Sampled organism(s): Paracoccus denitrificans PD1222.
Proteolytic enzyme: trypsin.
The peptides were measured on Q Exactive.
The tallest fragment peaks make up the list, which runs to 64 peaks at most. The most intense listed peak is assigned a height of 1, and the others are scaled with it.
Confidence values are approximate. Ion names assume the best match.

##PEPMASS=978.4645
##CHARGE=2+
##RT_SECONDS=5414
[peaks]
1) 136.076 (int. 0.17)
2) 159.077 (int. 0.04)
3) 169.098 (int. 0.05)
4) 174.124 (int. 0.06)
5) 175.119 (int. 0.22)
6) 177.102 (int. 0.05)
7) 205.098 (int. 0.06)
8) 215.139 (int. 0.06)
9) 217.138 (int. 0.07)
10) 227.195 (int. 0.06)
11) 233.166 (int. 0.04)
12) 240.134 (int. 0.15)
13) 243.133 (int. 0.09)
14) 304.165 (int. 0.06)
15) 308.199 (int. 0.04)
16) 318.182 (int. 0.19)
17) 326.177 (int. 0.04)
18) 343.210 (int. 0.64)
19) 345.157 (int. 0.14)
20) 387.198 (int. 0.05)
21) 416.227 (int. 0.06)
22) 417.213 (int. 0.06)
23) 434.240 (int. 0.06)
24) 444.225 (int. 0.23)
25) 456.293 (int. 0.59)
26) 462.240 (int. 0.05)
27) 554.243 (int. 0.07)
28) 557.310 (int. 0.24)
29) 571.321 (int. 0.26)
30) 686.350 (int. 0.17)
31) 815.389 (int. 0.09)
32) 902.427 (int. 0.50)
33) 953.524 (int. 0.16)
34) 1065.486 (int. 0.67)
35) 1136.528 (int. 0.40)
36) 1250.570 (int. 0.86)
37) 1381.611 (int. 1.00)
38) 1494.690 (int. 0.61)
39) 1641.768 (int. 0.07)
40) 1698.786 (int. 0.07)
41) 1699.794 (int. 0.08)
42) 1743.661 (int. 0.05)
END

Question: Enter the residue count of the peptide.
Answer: 18 residues long.

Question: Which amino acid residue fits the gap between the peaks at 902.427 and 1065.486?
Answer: Observed difference: 163.059. Matching residue: tyrosine (Y). Residue mass: 163.063.

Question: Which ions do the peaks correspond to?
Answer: {"1381.611": "y12", "1250.570": "y11", "1065.486": "y9", "343.210": "y3", "1494.690": "y13", "456.293": "y4", "902.427": "y8", "1136.528": "y10", "571.321": "y5", "557.310": "b6-H2O", "444.225": "b5-H2O", "175.119": "y1", "318.182": "int GFL", "136.076": "imm. Y", "686.350": "y6", "240.134": "b3-H2O", "815.389": "y7", "1699.794": "y15+i", "1641.768": "y14", "1698.786": "y15", "205.098": "int GF", "304.165": "int VGF", "434.240": "a5", "462.240": "b5", "177.102": "int GF-CO", "169.098": "int PA", "159.077": "b2"}

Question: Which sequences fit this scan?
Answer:
#1 GTVGFLMNAYSEDDLPAR (0.99)